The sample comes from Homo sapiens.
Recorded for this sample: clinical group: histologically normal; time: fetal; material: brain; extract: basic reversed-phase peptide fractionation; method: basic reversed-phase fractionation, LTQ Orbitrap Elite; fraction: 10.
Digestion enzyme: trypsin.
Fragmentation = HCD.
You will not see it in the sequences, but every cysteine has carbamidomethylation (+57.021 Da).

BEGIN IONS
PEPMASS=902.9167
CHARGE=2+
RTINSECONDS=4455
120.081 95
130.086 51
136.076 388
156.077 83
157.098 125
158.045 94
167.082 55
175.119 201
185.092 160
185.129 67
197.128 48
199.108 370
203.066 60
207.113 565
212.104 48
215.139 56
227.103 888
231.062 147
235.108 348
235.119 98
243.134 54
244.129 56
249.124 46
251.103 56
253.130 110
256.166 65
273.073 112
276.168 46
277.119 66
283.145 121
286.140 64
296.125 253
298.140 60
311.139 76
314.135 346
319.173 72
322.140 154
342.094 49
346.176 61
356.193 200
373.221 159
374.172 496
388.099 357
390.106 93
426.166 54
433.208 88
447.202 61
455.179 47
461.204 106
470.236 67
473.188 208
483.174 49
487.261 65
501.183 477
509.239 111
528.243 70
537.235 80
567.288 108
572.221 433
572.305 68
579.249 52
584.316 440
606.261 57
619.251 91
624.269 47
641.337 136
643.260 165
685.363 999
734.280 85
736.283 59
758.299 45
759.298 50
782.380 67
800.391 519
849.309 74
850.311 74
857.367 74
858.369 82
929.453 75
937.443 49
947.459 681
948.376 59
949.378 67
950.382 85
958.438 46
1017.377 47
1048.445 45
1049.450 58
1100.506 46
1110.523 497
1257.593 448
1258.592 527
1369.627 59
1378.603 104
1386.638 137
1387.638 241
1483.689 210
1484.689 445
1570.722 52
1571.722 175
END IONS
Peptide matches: {"AYSPEFYFDTPNPTR": "very high"}
Modifications: none | Molecular formula: C84H113N19O26 | Calculated monoisotopic mass: 1803.8104 Da | Mass error: +4.7 ppm | Intensity explained: 64% | Protein: MAM domain-containing glycosylphosphatidylinositol anchor protein 1 (MDGA1, Q8NFP4) | Position in protein: 634-648 | Species: Homo sapiens | Neutral mass: 1803.819 Da | Order not fixed by the main ion series: A1-Y2
Matched peaks:
y6: 685.36
int. PE: 227.10
y8: 947.46
a2: 207.11
y10 13C: 1258.59
y7: 800.39
y9: 1110.52
int. PEF: 374.17
y10: 1257.59
y5: 584.32
Y immonium: 136.08
int. TP: 199.11
b2: 235.11
int. SPE: 314.14
int. SPE-H2O: 296.13
y12: 1483.69
y1: 175.12
y3-NH3: 356.19
int. SP: 185.09
y3: 373.22
b3: 322.14
y11: 1386.64
int. SP-CO: 157.10
int. FY-CO: 283.15
y5-NH3: 567.29
int. SPEF: 461.20
F immonium: 120.08
b7: 858.37
int. PEFY: 537.24
int. FY: 311.14
y8-H2O: 929.45
y7-H2O: 782.38
y4-NH3: 470.24
int. EF: 277.12
y4: 487.26
int. YS: 251.10
int. SP-H2O: 167.08
int. YFD: 426.17
y13: 1570.72
int. PN: 212.10
y2: 276.17
int. EF-CO: 249.12